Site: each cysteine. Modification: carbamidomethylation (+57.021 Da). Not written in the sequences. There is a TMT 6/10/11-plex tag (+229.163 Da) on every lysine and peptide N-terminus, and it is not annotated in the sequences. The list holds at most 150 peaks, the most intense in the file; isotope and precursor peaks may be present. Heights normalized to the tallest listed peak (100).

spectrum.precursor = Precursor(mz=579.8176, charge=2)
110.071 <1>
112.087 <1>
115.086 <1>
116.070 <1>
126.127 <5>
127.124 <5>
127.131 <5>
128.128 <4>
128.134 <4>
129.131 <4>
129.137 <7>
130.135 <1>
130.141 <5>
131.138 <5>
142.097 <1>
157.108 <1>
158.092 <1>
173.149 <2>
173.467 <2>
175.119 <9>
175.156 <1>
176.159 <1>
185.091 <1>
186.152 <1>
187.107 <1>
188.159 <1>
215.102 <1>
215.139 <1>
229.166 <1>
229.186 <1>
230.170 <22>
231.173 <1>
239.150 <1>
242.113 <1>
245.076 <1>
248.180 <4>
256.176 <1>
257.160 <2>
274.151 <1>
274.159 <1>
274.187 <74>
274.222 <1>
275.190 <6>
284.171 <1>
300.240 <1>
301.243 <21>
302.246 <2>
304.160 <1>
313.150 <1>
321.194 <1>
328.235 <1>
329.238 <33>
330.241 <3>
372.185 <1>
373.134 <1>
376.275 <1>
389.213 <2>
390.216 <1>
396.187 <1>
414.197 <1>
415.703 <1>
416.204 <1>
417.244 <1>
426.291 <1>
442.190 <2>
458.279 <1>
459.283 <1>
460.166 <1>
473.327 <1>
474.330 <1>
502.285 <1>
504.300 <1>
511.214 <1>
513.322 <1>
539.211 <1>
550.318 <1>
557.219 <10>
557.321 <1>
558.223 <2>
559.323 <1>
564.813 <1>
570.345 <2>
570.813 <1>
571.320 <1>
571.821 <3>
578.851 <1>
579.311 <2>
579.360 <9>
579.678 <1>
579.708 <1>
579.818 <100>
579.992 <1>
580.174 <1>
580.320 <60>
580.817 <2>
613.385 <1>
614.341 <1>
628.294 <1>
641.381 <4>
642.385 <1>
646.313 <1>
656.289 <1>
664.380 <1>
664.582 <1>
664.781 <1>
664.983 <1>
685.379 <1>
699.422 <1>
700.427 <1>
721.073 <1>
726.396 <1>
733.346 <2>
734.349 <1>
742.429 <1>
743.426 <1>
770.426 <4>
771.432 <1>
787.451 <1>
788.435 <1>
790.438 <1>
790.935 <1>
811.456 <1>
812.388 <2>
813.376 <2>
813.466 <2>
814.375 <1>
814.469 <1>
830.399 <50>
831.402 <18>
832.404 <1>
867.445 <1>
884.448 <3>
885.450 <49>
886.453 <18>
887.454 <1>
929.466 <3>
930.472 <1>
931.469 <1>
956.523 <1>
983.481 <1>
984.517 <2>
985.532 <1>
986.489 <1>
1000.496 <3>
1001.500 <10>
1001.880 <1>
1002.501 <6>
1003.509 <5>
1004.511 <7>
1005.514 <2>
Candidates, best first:
1. VPSGAEDVR	0.99
Modified residues: only the fixed ones; Mass error: -3.2 ppm; Share of listed intensity explained: 85%; Bonds covered: 8 of 8; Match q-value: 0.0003; Protein's organism: Chaetomium thermophilum; Observed mass: 1157.621 Da
Ions assigned: 175.119 [y1+], 274.187 [y2+], 389.213 [y3+], 646.313 [y6+], 733.346 [y7+], 830.399 [y8+], 415.703 [y8++], 329.238 [b1+], 426.291 [b2+], 513.322 [b3+], 570.345 [b4+], 641.381 [b5+], 770.426 [b6+], 885.450 [b7+], 984.517 [b8+], 157.108 [y1-H2O+], 158.092 [y1-NH3+], 256.176 [y2-H2O+], 257.160 [y2-NH3+], 372.185 [y3-NH3+], 812.388 [y8-H2O+], 813.376 [y8-NH3+], 867.445 [b7-H2O+], 301.243 [a1+], 613.385 [a5+], 742.429 [a6+], 956.523 [a8+], 570.813 [p-H2O++], 579.818 [p++], 185.091 [internal PS], 187.107 [internal DV-CO], 215.102 [internal DV], 242.113 [internal PSG], 245.076 [internal ED], 313.150 [internal PSGA], 373.134 [internal GAED], 442.190 [internal PSGAE], 557.219 [internal PSGAED], 112.087 [Imm-R-NH3], 230.170 [cleaved tag], 126.127 [reporter ion], 127.124 [reporter ion], 127.131 [reporter ion], 128.128 [reporter ion], 128.134 [reporter ion], 129.131 [reporter ion], 129.137 [reporter ion], 130.135 [reporter ion], 130.141 [reporter ion], 131.138 [reporter ion], 231.173 [cleaved tag iso1], 275.190 [y2+ iso1], 302.246 [a1+ iso1], 330.241 [b1+ iso1], 390.216 [y3+ iso1], 416.204 [y8++ iso1], 558.223 [internal PSGAED iso1], 571.320 [p-H2O++ iso1], 580.320 [p++ iso1], 580.817 [p++ iso2], 642.385 [b5+ iso1], 734.349 [y7+ iso1], 771.432 [b6+ iso1], 814.375 [y8-NH3+ iso1], 831.402 [y8+ iso1], 832.404 [y8+ iso2], 886.453 [b7+ iso1], 887.454 [b7+ iso2]

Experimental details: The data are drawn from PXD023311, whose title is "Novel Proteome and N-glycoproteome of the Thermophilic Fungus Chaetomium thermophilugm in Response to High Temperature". Species: Thermochaetoides thermophila. Conditions of this sample: strain: CGMCC 3.17990; material: mycelium; medium: CCM medium; time: 3 days growth; temperature: 30, 50 and 55 °C mixed in one TMT set; fraction: 6. The protease used was trypsin. Data were collected with HCD fragmentation on Q Exactive Plus.